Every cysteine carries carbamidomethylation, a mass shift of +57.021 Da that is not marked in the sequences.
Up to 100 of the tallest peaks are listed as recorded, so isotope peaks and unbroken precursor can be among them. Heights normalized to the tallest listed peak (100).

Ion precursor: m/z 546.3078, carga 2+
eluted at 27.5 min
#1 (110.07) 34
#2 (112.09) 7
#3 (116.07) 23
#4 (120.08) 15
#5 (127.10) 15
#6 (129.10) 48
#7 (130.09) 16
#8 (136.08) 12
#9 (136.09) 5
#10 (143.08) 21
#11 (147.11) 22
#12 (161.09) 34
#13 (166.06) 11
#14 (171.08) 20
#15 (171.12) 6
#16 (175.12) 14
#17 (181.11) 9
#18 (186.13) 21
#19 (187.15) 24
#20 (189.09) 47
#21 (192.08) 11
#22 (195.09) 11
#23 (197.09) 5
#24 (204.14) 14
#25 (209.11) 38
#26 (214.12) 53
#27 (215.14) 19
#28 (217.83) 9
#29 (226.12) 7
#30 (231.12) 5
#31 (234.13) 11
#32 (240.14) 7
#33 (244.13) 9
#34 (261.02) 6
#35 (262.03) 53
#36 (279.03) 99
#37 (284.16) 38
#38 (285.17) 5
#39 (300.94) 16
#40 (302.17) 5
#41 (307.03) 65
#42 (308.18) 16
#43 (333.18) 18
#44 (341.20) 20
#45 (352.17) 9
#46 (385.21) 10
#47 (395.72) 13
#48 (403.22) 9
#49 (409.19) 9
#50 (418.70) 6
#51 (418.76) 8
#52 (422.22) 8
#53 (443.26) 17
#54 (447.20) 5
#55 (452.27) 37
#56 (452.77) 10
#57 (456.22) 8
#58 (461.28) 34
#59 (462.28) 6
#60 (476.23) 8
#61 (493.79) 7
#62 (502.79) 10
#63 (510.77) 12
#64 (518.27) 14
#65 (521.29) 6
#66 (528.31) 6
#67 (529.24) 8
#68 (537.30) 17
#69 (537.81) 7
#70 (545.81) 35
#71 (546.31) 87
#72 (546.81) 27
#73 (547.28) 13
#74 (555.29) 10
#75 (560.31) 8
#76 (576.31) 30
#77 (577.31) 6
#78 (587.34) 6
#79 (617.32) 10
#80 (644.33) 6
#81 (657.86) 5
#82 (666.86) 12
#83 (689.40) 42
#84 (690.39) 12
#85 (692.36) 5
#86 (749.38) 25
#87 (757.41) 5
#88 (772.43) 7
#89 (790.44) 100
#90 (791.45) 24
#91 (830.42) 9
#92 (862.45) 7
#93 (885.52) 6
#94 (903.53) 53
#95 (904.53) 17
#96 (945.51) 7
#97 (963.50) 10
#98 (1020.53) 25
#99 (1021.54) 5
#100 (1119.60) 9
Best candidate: STLTIDKGEK (confidence 98%)
Mods: none; Mass error: +12.9 ppm; Matched intensity: 44%; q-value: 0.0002; Order not shown by the fragments: G8-E9
Fragment ions: 129.10 y1-H2O, 130.09 y1-NH3, 147.11 y1, 161.09 a2, 171.08 b2-H2O, 189.09 b2, 284.16 b3-H2O, 285.17 b3-H2O isotope, 302.17 b3, 333.18 y3, 385.21 b4-H2O, 395.72 y7++, 403.22 b4, 452.27 y8++, 452.77 y8++ isotope, 461.28 y4, 462.28 y4 isotope, 493.79 y9-H2O++, 502.79 y9++, 537.30 precursor-H2O++, 546.31 precursor++, 546.81 precursor++ isotope, 576.31 y5, 577.31 y5 isotope, 689.40 y6, 690.39 y6 isotope, 772.43 y7-H2O, 790.44 y7, 791.45 y7 isotope, 885.52 y8-H2O, 903.53 y8, 904.53 y8 isotope, 945.51 b9

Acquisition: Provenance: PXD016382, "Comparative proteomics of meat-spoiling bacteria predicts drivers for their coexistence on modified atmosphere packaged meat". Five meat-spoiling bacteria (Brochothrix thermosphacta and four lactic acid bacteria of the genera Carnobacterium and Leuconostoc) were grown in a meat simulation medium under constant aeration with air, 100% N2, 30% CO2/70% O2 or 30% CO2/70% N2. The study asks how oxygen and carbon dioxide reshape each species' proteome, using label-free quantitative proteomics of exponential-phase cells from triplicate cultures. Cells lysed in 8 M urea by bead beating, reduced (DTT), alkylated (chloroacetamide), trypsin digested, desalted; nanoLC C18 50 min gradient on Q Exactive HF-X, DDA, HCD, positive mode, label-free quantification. The sample: material: bacterial cells; medium: meat simulation medium; time: exponential growth phase. For digestion, trypsin was used. Spectra were recorded on Q Exactive HF-X using HCD fragmentation.